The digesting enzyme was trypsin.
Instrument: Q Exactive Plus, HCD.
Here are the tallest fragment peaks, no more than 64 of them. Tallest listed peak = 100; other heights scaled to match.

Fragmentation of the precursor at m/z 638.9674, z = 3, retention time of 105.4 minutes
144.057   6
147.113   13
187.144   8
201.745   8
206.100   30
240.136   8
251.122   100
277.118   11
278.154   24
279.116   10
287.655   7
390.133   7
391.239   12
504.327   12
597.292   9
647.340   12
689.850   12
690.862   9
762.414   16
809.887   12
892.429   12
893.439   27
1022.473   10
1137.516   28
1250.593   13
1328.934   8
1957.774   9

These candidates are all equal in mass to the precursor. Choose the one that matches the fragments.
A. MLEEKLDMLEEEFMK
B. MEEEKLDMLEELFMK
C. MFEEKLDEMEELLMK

C, namely MFEEKLDEMEELLMK.

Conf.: 0.99
Peak annotations:
147.113  y1
251.122  a2
277.118  int FE
278.154  y2
279.116  b2
390.133  int EME
391.239  y3
504.327  y4
689.850  y11^2
762.414  y6
809.887  y13-H2O^2
892.429  y14^2
893.439  y7
1022.473  y8
1137.516  y9
1250.593  y10